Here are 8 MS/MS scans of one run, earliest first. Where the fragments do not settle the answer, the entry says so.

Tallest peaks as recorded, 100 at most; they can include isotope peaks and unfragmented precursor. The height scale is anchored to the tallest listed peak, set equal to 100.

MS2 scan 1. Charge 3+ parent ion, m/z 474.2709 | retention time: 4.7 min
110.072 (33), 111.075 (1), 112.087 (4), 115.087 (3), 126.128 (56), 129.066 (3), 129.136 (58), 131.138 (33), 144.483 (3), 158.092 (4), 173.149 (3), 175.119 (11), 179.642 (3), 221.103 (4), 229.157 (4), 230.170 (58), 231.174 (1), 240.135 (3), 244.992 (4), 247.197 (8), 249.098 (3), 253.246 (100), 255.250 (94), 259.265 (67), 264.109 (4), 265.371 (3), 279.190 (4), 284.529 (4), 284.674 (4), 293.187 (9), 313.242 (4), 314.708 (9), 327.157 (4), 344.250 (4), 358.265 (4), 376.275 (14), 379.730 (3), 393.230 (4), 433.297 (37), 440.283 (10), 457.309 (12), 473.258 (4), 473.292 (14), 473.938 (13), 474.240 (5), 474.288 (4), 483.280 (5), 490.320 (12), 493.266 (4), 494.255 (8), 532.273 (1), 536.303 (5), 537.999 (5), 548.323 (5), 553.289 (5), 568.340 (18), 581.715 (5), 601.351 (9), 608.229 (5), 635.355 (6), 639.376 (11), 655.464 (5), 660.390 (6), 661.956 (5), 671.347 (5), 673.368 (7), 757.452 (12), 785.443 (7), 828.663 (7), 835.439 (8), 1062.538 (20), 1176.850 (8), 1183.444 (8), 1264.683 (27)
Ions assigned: [(376.275, "y1 +K[+229.1629]"), (433.297, "y2 +G"), (548.323, "y3 +D"), (635.355, "y4 +S"), (835.439, "y6 +AE"), (457.309, "b2 +[+229.1629]-RA"), (229.157, "b2++"), (293.187, "b3++ +Q"), (785.443, "b5 +AE"), (393.230, "b5++"), (494.255, "b7++ +SD"), (358.265, "y1-H2O"), (440.283, "b2-NH3"), (568.340, "b3-NH3"), (284.674, "b3-NH3++"), (639.376, "b4-NH3"), (757.452, "a5"), (473.938, "prec+++"), (112.087, "R-NH3 immonium"), (230.170, "cleaved tag"), (126.128, "reporter ion"), (129.136, "reporter ion"), (131.138, "reporter ion"), (231.174, "cleaved tag isotope")]
Ranking:
  [+229.1629]-RAQAESDGK[+229.1629] at M+1 - 0.99
Monoisotopic mass: 1418.7883 Da

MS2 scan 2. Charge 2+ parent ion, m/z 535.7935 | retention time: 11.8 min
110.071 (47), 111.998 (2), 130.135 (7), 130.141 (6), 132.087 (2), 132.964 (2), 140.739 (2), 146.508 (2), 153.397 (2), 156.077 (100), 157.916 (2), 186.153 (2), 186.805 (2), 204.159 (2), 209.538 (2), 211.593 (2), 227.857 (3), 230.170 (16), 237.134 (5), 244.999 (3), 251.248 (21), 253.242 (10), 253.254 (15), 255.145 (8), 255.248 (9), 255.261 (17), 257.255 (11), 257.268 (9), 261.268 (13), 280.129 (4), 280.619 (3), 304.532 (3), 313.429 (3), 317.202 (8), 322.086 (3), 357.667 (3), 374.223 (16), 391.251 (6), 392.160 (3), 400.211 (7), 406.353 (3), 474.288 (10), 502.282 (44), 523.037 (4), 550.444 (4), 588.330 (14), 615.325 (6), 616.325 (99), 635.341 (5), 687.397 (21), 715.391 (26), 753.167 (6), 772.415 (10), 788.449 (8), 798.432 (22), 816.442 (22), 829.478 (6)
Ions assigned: [(156.077, "y1 +H"), (255.145, "y2 +V"), (317.202, "b1 +[+229.1629]-S"), (374.223, "b2 +G"), (502.282, "b3 +Q"), (616.325, "b4 +N"), (715.391, "b5 +V"), (816.442, "b6 +T"), (237.134, "y2-H2O"), (798.432, "b6-H2O"), (474.288, "a3"), (588.330, "a4"), (687.397, "a5"), (788.449, "a6"), (110.071, "H immonium"), (230.170, "cleaved tag"), (130.135, "reporter ion"), (130.141, "reporter ion")]
Ranking:
  [+229.1629]-SGQNVTVH - 0.99
Monoisotopic mass: 1069.5719 Da
From protein: peptidylprolyl isomerase (KIW84_015691, A0A9D5BRB5)
Termini: one end was not made by the enzyme

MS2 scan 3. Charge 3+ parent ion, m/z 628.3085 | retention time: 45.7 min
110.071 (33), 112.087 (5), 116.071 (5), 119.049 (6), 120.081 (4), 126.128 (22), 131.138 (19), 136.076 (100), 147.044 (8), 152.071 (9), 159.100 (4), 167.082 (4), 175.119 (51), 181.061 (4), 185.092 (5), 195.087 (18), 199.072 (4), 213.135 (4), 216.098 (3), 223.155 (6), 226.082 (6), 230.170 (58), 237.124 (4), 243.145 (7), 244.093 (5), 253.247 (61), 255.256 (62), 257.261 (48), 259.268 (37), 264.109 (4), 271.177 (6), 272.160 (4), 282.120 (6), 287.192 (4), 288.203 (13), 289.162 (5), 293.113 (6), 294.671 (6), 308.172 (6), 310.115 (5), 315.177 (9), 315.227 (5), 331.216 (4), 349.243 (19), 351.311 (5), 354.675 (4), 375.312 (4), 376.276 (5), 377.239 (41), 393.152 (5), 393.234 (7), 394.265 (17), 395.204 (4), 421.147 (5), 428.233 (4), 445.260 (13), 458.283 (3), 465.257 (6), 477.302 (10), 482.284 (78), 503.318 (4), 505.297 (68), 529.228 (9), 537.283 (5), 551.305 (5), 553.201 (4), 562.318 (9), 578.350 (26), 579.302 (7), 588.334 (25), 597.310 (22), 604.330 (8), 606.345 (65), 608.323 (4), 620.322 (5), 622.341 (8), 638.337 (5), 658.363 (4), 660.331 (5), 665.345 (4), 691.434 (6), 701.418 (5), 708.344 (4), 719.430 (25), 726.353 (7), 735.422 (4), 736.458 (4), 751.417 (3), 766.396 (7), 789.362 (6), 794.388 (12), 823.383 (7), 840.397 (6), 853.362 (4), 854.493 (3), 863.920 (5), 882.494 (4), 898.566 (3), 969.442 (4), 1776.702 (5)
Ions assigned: [(175.119, "y1 +R"), (660.331, "y5"), (331.216, "b1 +[+229.1629]-T"), (445.260, "b2 +N"), (608.323, "b3 +Y"), (665.345, "b4 +G"), (794.388, "b5 +E"), (428.233, "b2-NH3"), (766.396, "a5"), (112.087, "R-NH3 immonium"), (136.076, "Y immonium"), (230.170, "cleaved tag"), (126.128, "reporter ion"), (131.138, "reporter ion")]
Ranking:
  [+229.1629]-TNYGEYTYENLER at M+2 - 0.60

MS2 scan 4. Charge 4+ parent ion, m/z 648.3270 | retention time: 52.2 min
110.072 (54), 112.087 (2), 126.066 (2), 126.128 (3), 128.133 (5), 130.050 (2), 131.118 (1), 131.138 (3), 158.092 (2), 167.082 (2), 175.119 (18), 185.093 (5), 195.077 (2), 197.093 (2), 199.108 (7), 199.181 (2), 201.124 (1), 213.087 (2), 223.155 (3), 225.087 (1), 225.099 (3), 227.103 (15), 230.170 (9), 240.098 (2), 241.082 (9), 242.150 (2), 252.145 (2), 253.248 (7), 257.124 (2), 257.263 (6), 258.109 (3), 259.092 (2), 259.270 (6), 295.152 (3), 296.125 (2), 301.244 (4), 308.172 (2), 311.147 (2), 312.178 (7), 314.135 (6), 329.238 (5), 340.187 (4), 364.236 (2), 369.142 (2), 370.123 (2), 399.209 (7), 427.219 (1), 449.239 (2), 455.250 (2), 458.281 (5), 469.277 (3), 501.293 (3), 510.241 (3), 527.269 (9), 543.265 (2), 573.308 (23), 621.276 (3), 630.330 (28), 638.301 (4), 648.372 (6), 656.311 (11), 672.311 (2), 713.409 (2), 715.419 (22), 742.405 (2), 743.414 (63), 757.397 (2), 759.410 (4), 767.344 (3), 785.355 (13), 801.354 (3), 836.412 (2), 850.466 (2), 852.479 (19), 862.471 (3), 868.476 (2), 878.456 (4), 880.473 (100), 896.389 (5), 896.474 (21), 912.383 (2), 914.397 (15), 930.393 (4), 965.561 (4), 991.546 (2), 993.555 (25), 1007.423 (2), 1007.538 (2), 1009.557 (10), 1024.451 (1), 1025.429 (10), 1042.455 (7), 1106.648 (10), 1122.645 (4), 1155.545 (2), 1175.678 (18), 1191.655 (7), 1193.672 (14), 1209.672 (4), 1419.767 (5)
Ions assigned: [(175.119, "y1 +R"), (312.178, "y2 +H"), (399.209, "y3 +S"), (527.269, "y4 +Q"), (656.311, "y5 +E"), (785.355, "y6 +E"), (914.397, "y7 +E"), (1042.455, "y8 +Q"), (1155.545, "y9 +L"), (329.238, "b1 +[+229.1629]-V"), (458.281, "b2 +E"), (573.308, "b3 +D"), (630.330, "b4 +G"), (743.414, "b5 +L"), (896.474, "b6 +H[+15.9949]"), (1009.557, "b7 +I"), (1122.645, "b8 +I"), (1209.672, "b9 +S"), (158.092, "y1-NH3"), (295.152, "y2-NH3"), (510.241, "y4-NH3"), (638.301, "y5-H2O"), (767.344, "y6-H2O"), (896.389, "y7-H2O"), (1024.451, "y8-H2O"), (1025.429, "y8-NH3"), (878.456, "b6-H2O"), (991.546, "b7-H2O"), (1191.655, "b9-H2O"), (301.244, "a1"), (715.419, "a5"), (868.476, "a6"), (167.082, "int(SP-H2O)"), (185.093, "int(SP)"), (199.108, "int(PE-CO)"), (201.124, "int(IS)"), (225.099, "int(SH)"), (227.103, "int(PE)"), (240.098, "int(QE-H2O)"), (241.082, "int(EE-H2O)"), (242.150, "int(LQ)"), (258.109, "int(QE)"), (259.092, "int(EE)"), (296.125, "int(SPE-H2O)"), (314.135, "int(SPE)"), (340.187, "int(PEL)"), (427.219, "int(ISPE)"), (110.072, "H immonium"), (112.087, "R-NH3 immonium"), (230.170, "cleaved tag"), (126.128, "reporter ion"), (128.133, "reporter ion"), (131.138, "reporter ion")]
Ranking:
  [+229.1629]-VEDGLH[+15.9949]IISPELQEEEQSHR - 0.55
  [+229.1629]-VEDGLHIISP[+15.9949]ELQEEEQSHR - 0.10

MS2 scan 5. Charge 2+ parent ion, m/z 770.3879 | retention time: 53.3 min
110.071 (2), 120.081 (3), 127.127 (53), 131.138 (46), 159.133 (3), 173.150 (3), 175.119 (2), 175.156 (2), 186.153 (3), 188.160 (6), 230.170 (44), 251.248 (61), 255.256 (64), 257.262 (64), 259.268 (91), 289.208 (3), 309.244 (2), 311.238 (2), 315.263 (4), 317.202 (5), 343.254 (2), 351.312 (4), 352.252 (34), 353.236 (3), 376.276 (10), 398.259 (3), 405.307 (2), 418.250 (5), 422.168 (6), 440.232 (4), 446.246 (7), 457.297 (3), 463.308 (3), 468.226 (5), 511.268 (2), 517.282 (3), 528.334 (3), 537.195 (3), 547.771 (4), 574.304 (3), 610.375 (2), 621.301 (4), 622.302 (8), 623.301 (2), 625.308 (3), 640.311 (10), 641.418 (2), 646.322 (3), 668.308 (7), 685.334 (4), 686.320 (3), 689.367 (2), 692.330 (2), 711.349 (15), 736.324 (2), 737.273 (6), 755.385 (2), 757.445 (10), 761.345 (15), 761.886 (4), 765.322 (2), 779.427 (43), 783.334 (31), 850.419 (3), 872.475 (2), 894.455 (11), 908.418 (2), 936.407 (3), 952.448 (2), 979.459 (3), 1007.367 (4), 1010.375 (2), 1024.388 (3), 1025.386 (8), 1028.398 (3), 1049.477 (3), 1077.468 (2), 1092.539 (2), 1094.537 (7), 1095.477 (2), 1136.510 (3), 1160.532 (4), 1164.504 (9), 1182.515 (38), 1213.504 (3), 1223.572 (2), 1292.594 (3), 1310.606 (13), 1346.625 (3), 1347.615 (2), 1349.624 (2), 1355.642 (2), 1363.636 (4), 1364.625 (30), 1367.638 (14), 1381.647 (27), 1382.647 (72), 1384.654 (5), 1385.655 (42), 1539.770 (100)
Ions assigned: [(376.276, "y1 +K[+229.1629]"), (463.308, "y2 +S"), (610.375, "y3 +F"), (757.445, "y4 +F"), (894.455, "y5 +D[+21.9819]"), (1094.537, "y7 +AE"), (547.771, "y7++"), (1223.572, "y8 +E"), (317.202, "b1 +[+229.1629]-S"), (446.246, "b2 +E"), (517.282, "b3 +A"), (646.322, "b4 +E"), (783.334, "b5 +D[+21.9819]"), (1077.468, "b7 +FF"), (1164.504, "b8 +S"), (765.322, "b5-H2O"), (289.208, "a1"), (418.250, "a2"), (1049.477, "a7"), (1136.510, "a8"), (1539.770, "prec"), (120.081, "F immonium"), (230.170, "cleaved tag"), (127.127, "reporter ion"), (131.138, "reporter ion")]
Ranking:
  [+229.1629]-SEAEDFFSK[+229.1629] plus a sodium ion in place of a proton (+21.982 Da), site not determined - 0.40

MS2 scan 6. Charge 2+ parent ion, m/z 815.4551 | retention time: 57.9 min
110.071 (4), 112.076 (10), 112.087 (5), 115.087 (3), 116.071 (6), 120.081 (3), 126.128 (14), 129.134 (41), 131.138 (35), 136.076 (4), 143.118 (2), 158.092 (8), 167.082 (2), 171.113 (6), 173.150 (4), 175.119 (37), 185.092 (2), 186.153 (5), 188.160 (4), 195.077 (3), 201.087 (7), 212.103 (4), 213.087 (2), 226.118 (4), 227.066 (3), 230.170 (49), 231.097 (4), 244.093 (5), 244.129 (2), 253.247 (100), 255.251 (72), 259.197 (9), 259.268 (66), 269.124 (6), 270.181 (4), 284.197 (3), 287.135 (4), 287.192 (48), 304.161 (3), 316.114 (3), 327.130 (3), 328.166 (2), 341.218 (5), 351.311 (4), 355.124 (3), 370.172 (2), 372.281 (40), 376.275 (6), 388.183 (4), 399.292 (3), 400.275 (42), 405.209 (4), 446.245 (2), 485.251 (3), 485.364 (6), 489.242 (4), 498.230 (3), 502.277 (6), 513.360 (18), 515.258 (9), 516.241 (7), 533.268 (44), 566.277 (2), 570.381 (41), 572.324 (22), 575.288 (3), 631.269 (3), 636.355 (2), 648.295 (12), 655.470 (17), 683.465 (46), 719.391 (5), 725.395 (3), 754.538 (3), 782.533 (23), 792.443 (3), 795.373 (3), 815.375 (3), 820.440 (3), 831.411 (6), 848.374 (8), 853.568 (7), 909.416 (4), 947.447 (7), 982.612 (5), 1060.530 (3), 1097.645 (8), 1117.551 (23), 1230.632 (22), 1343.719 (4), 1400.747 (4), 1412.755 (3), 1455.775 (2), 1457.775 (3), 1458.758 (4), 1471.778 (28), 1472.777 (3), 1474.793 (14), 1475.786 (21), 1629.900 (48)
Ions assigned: [(175.119, "y1 +R"), (304.161, "y2 +E"), (405.209, "y3 +T"), (533.268, "y4 +Q"), (648.295, "y5 +D"), (848.374, "y7 +AE"), (947.447, "y8 +V"), (1060.530, "y9 +L"), (1117.551, "y10 +G"), (1230.632, "y11 +I"), (1343.719, "y12 +I"), (287.192, "b1 +[+229.1629]-G"), (400.275, "b2 +I"), (513.360, "b3 +I"), (570.381, "b4 +G"), (683.465, "b5 +L"), (782.533, "b6 +V"), (853.568, "b7 +A"), (982.612, "b8 +E"), (1097.645, "b9 +D"), (158.092, "y1-NH3"), (287.135, "y2-NH3"), (388.183, "y3-NH3"), (515.258, "y4-H2O"), (516.241, "y4-NH3"), (631.269, "y5-NH3"), (259.197, "a1"), (372.281, "a2"), (485.364, "a3"), (655.470, "a5"), (754.538, "a6"), (1629.900, "prec"), (143.118, "int(IG-CO)"), (171.113, "int(IG)"), (201.087, "int(AE)"), (213.087, "int(TE-H2O)"), (231.097, "int(TE)"), (244.093, "int(DQ)"), (270.181, "int(GLV)"), (284.197, "int(IIG)"), (316.114, "int(AED)"), (341.218, "int(GLVA)"), (112.087, "R-NH3 immonium"), (230.170, "cleaved tag"), (126.128, "reporter ion"), (129.134, "reporter ion"), (131.138, "reporter ion")]
Ranking:
  [+229.1629]-GIIGLVAEDQTER - 0.75

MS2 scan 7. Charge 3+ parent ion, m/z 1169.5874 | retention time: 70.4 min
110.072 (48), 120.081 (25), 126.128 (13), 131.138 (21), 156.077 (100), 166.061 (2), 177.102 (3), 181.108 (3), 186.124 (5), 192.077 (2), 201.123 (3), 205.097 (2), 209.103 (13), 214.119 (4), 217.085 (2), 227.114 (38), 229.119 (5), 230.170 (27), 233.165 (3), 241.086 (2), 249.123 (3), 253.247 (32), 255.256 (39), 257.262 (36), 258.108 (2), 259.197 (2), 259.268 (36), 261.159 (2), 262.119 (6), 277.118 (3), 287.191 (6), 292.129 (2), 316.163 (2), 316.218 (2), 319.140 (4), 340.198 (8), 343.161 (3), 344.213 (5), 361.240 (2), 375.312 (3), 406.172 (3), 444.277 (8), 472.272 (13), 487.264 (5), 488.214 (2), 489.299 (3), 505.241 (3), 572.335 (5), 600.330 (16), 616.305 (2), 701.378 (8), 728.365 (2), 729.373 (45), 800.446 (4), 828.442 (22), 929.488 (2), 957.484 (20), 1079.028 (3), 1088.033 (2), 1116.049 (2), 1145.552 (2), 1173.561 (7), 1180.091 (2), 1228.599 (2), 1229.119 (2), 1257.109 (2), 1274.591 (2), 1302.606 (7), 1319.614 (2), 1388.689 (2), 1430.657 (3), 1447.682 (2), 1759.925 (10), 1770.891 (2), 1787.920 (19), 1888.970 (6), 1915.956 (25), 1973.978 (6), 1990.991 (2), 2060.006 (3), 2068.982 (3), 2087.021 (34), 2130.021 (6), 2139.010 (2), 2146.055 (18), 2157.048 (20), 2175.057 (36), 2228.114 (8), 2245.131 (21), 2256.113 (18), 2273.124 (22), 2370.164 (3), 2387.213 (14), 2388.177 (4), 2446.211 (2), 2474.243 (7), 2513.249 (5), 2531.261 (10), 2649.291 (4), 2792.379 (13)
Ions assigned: [(156.077, "y1 +H"), (227.114, "y2 +A"), (340.198, "y3 +L"), (487.264, "y4 +F"), (616.305, "y5 +E"), (287.191, "b1 +[+229.1629]-G"), (344.213, "b2 +G"), (472.272, "b3 +Q"), (600.330, "b4 +Q"), (729.373, "b5 +E"), (828.442, "b6 +V"), (957.484, "b7 +E"), (1173.561, "b9 +SE"), (1302.606, "b10 +E"), (1430.657, "b11 +Q"), (1787.920, "b12 +K[+229.1629]"), (1973.978, "b14 +EG"), (2175.057, "b16 +NS"), (1088.033, "b16++"), (2387.213, "b18 +VL"), (2474.243, "b19 +S"), (2531.261, "b20 +G"), (2792.379, "b22 +FN"), (209.103, "y2-H2O"), (2446.211, "y20-NH3"), (1770.891, "b12-NH3"), (2157.048, "b16-H2O"), (1079.028, "b16-H2O++"), (2256.113, "b17-H2O"), (2370.164, "b18-NH3"), (1229.119, "b19-NH3++"), (2513.249, "b20-H2O"), (259.197, "a1"), (316.218, "a2"), (444.277, "a3"), (572.335, "a4"), (701.378, "a5"), (800.446, "a6"), (929.488, "a7"), (1759.925, "a12"), (177.102, "int(GF-CO)"), (186.124, "int(NV-CO)"), (201.123, "int(LS)"), (205.097, "int(GF)"), (214.119, "int(NV)"), (229.119, "int(EV)"), (233.165, "int(FL-CO)"), (249.123, "int(EF-CO)"), (258.108, "int(QE)"), (261.159, "int(FL)"), (262.119, "int(FN)"), (277.118, "int(EF)"), (292.129, "int(SGF)"), (319.140, "int(GFN)"), (343.161, "int(NVE)"), (406.172, "int(SGFN)"), (110.072, "H immonium"), (120.081, "F immonium"), (230.170, "cleaved tag"), (126.128, "reporter ion"), (131.138, "reporter ion")]
Ranking:
  [+229.1629]-GGQQEVESEEQK[+229.1629]EGNSVLSGFNVEFLAH - 0.99
Monoisotopic mass: 3505.7367 Da
From protein: Cupin type-1 domain-containing protein (KIW84_061704, A0A9D4W4Y0)
Termini: one end was not made by the enzyme

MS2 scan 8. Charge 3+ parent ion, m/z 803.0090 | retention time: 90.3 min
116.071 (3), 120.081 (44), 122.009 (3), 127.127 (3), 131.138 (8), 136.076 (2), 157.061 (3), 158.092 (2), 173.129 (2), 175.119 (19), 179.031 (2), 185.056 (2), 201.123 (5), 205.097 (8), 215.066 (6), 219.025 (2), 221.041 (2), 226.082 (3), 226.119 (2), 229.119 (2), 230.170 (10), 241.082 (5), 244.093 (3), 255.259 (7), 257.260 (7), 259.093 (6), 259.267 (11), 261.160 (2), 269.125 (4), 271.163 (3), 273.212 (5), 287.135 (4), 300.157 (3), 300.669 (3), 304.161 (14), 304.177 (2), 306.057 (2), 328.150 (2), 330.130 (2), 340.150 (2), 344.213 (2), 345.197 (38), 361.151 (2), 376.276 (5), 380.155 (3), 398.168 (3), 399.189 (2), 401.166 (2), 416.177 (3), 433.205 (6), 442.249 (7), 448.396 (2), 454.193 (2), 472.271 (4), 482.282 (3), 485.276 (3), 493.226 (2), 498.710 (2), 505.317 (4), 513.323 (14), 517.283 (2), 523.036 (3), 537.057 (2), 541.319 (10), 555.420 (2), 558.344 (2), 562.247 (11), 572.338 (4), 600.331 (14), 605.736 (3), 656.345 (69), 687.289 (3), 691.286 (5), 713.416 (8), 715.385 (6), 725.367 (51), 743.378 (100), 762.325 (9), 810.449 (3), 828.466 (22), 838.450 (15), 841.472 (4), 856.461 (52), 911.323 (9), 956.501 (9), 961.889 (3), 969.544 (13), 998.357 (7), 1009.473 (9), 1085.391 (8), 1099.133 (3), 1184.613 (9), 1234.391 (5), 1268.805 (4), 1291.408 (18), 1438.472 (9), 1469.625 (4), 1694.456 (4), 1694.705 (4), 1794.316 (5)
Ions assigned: [(175.119, "y1 +R"), (304.161, "y2 +E"), (433.205, "y3 +E"), (562.247, "y4 +E"), (691.286, "y5 +E"), (762.325, "y6 +A"), (911.323, "y7 +C[+45.9877]"), (998.357, "y8 +S"), (1085.391, "y9 +S"), (1234.391, "y10 +C[+45.9877]"), (1291.408, "y11 +G"), (1438.472, "y12 +F"), (345.197, "b1 +[+229.1629]-D"), (442.249, "b2 +P"), (541.319, "b3 +V"), (656.345, "b4 +D"), (743.378, "b5 +S"), (856.461, "b6 +I"), (969.544, "b7 +I"), (158.092, "y1-NH3"), (287.135, "y2-NH3"), (416.177, "y3-NH3"), (725.367, "b5-H2O"), (838.450, "b6-H2O"), (513.323, "a3"), (715.385, "a5"), (828.466, "a6"), (173.129, "int(SI-CO)"), (201.123, "int(SI)"), (205.097, "int(FG)"), (221.041, "int(C[+45.9877]A)"), (241.082, "int(EE-H2O)"), (259.093, "int(EE)"), (261.160, "int(IF)"), (330.130, "int(AEE)"), (399.189, "int(PVDS)"), (120.081, "F immonium"), (230.170, "cleaved tag"), (127.127, "reporter ion"), (131.138, "reporter ion")]
Ranking:
  [+229.1629]-DPVDSIIFGC[+45.9877]SSC[+45.9877]AEEEER - 0.90
From protein: Cupin type-1 domain-containing protein (KIW84_024656, A0A9D5BCZ9)

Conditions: Sample from Lathyrus oleraceus subsp. oleraceus. Recorded for this sample: material: seed protein isolate. The digest was prepared with trypsin. Data acquired on Q Exactive.